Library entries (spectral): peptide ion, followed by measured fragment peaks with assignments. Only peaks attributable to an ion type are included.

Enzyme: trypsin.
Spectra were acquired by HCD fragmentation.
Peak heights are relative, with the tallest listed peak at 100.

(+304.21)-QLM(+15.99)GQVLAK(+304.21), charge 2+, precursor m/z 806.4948
305.215=23 whole tag; 405.279=13 a1; 433.274=46 b1; 451.321=64 y1; 518.363=10 a2; 522.358=31 y2
546.358=22 b2; 629.396=9 b3-CH4SO; 635.442=26 y3; 686.417=3 b4-CH4SO; 693.393=6 b3; 734.511=13 y4
750.413=4 b4; 774.493=100 precursor-CH4SO^2; 814.475=19 b5-CH4SO; 862.570=3 y5; 878.473=10 b5; 913.544=20 b6-CH4SO
919.592=17 y6; 949.544=3 a6; 977.541=9 b6; 1002.631=12 y7-CH4SO; 1026.627=16 b7-CH4SO; 1066.622=3 y7
1090.628=8 b7; 1097.667=13 b8-CH4SO; 1115.712=10 y8-CH4SO; 1161.672=4 b8; 1179.718=3 y8
How sure: 99%

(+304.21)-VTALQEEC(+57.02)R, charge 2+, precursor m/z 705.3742
101.071=8 imm(Q); 102.055=6 imm(E); 112.087=13 imm(R-NH3); 158.093=21 y1-NH3; 175.119=53 y1; 305.215=30 whole tag
318.123=30 y2-NH3; 335.150=100 y2; 376.288=32 a1; 387.152=6 internal QEE; 404.283=59 b1; 464.193=41 y3
505.331=24 b2; 548.373=6 a3; 558.358=7 b3-H2O; 576.368=57 b3; 593.235=11 y4; 661.457=6 a4
689.452=44 b4; 721.294=14 y5; 817.512=25 b5; 834.378=15 y6; 905.415=23 y7; 946.554=20 b6
1006.463=66 y8; 1075.595=15 b7
How sure: 99%